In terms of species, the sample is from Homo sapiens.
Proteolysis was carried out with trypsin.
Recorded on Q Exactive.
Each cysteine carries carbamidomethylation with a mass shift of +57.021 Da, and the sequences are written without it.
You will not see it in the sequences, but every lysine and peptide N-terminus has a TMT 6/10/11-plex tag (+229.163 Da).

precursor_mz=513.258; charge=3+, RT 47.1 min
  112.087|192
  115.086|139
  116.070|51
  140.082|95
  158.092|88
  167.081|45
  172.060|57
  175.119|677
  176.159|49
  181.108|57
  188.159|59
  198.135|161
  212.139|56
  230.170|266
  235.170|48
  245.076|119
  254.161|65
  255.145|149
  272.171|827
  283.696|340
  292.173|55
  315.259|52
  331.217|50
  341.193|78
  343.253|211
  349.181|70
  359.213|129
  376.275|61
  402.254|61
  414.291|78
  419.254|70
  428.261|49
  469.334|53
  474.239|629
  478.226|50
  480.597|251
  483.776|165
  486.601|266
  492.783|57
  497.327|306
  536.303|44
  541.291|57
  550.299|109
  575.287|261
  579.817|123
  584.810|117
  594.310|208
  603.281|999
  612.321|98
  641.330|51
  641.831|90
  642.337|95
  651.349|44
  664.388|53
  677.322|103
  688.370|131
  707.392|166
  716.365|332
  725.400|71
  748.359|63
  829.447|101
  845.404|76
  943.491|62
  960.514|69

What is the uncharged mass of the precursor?
The neutral mass is 1536.752 Da, from (m/z − 1.00728) × 3.

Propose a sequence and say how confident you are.
EDEILNRS(ph)PR, probability 99%

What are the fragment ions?
112.087 imm. R-NH3; 158.092 y1-NH3+; 175.119 y1+; 230.170 cleaved tag; 245.076 internal DE; 254.161 y2-H2O+; 255.145 y2-NH3+; 272.171 y2+; 331.217 a1+; 341.193 y3-H3PO4+; 359.213 b1+; 419.254 y7-H3PO4++; 474.239 b2+; 480.597 precursor-H3PO4+++; 483.776 y8-H3PO4++; 541.291 b7-H2O++; 550.299 b7++; 575.287 a3+; 584.810 b8-H3PO4++; 603.281 b3+; 688.370 a4+; 716.365 b4+; 829.447 b5+; 943.491 b6+